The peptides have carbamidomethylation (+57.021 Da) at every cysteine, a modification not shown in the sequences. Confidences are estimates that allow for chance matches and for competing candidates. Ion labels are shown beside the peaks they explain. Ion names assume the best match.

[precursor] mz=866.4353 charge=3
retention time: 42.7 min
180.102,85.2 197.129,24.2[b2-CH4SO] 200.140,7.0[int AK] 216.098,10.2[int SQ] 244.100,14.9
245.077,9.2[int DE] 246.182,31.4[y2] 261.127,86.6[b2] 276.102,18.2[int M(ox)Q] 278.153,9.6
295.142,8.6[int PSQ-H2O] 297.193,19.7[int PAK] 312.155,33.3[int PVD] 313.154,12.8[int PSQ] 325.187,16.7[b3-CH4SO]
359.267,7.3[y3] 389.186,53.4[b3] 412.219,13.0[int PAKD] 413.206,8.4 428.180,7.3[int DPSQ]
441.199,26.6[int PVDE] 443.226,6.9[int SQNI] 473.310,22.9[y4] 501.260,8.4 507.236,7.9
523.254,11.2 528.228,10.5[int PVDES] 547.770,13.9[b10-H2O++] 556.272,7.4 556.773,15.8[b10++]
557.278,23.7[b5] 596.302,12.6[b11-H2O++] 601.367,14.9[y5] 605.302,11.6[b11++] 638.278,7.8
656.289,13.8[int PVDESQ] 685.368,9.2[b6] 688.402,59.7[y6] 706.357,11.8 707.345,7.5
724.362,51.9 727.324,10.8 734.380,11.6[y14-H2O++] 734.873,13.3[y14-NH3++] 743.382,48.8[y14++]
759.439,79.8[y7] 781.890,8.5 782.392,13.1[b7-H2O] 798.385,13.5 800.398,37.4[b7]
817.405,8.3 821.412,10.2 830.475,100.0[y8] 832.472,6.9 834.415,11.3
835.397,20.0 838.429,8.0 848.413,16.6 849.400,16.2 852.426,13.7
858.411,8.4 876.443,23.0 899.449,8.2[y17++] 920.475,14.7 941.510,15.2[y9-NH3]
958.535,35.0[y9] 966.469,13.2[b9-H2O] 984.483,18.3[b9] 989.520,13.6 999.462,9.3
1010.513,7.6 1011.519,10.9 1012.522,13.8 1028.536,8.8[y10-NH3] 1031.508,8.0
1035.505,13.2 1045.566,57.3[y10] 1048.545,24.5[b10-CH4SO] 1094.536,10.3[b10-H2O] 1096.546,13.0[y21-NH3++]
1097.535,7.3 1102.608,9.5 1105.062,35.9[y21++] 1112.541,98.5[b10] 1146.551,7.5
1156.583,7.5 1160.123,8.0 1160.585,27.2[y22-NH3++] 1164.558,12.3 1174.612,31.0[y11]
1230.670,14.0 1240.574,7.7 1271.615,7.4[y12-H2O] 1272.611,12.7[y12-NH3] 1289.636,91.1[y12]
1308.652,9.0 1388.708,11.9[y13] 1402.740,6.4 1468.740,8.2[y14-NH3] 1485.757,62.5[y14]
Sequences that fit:
- IM(ox)QPAKDPSQPVDESQAASQNIVK - 99%
Theoretical neutral mass: 2596.2803 Da | Intensity explained: 72% | Bond coverage: 19 of 23 | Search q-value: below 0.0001 | Protein's organism: Ectocarpus siliculosus

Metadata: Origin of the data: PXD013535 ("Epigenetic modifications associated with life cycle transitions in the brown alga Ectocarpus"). Sample organism: Ectocarpus siliculosus. Sample conditions: strain: Ec32; material: histones from isolated nuclei; extract: acid-extracted histones, SDS-PAGE gel band, protease digest. The proteins had been digested by trypsin. Spectra from Q Exactive HF-X, fragmentation method HCD.